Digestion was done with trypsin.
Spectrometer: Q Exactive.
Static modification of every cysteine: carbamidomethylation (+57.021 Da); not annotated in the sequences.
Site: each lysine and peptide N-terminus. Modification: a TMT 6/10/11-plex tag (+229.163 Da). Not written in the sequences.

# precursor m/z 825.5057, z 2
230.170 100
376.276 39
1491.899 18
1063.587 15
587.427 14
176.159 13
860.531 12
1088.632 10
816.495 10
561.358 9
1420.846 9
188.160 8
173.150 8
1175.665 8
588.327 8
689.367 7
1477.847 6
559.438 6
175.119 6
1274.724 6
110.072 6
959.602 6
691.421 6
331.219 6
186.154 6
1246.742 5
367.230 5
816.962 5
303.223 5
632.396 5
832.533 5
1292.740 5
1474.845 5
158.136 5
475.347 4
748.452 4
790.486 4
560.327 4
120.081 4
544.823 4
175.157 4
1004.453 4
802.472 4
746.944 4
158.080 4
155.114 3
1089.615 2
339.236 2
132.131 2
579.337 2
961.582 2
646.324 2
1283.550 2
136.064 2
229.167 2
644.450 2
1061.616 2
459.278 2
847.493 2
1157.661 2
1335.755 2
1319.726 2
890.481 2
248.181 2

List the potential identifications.
KGSEVESVK (confident, 99%)

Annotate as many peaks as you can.
376.28 y1 +K, 475.35 y2 +V, 691.42 y4 +ES, 790.49 y5 +V, 1063.59 y8 +GSE, 587.43 b1 +K, 644.45 b2 +G, 860.53 b4 +SE, 959.60 b5 +V, 1088.63 b6 +E, 544.82 b6++, 1175.67 b7 +S, 1274.72 b8 +V, 1157.66 b7-H2O, 579.34 b7-H2O++, 559.44 a1, 832.53 a4, 1246.74 a8, 816.50 parent-H2O++, 230.17 intact tag

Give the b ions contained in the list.
b1, b2, b4, b5, b6, b7 and b8.

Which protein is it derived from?
cAMP-dependent protein kinase catalytic subunit beta (PRKACB, P22694), residues 9 to 17.

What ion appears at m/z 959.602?
The peak at m/z 959.602 is b5: the first 5 residues (KGSEV), charge 1+.

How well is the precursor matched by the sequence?
The calculated m/z comes out at 825.5057, for an error of 0.0 ppm.